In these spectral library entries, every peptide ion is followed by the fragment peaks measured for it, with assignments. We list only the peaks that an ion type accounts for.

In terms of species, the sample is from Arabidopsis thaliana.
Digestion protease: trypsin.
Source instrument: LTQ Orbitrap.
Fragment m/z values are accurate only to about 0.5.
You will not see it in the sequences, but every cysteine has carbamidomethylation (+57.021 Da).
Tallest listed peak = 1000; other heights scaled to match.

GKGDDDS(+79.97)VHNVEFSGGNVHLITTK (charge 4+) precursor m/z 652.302
• 575.40:25 y5
• 628.14:1000 p-H3PO4 4+
• 775.31:117 b14-H2O 2+ or y22-H3PO4 3+
• 807.90:98 y22 3+
• 808.65:84 y15 2+
Probability: 95%